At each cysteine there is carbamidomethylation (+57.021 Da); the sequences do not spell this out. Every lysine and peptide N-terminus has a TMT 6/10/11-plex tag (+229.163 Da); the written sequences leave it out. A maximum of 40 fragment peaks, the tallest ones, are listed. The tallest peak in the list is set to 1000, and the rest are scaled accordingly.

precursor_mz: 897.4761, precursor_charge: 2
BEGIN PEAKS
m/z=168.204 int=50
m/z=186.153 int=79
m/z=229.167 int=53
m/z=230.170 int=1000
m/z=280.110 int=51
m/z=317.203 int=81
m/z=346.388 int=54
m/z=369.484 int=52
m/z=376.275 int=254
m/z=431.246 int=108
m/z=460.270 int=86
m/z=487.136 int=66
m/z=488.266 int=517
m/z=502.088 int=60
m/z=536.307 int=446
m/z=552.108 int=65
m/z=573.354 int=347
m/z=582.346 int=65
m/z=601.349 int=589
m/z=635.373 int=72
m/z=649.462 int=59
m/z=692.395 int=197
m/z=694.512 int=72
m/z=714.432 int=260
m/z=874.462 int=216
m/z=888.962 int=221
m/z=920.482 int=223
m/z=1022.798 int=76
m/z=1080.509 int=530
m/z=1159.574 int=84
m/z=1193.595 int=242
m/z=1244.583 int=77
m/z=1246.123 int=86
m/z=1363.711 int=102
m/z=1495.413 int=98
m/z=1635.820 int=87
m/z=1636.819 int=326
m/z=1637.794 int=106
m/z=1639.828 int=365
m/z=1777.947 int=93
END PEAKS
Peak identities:
- 376.275: y(1) +K
- 536.307: y(2) +C
- 635.373: y(3) +V
- 692.395: y(4) +G
- 920.482: y(7) +GGN
- 1080.509: y(8) +C
- 1193.595: y(9) +I
- 1363.711: y(11) +GL
- 317.203: b(1) +S
- 431.246: b(2) +N
- 488.266: b(3) +G
- 601.349: b(4) +L
- 714.432: b(5) +I
- 874.462: b(6) +C
- 1159.574: b(10)
- 460.270: a(3)
- 573.354: a(4)
- 888.962: precursor-NH3 2+
- 230.170: cleaved tag
Peptide: SNGLICGGNGVCK
Confidence: 0.99
Modified residues: only the fixed ones | Elemental formula: C68[13C]8H130N20[15N]2O23S2 | Calculated monoisotopic mass: 1792.9330 Da | Backbone bonds with an ion: 10 of 12 | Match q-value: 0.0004 | Species: Homo sapiens | Precursor neutral mass: 1792.938 Da | Residues the ladder does not order: G7-N9

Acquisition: Organism: Homo sapiens. Sample conditions: material: lung tissue; clinical group: never-smoker lung adenocarcinoma without EGFR or ALK alteration; extract: tryptic peptides, high-pH reversed-phase fraction, global proteome; fraction: 6. Proteolysis: trypsin. The measurements used Q Exactive as the mass spectrometer and HCD for fragmentation.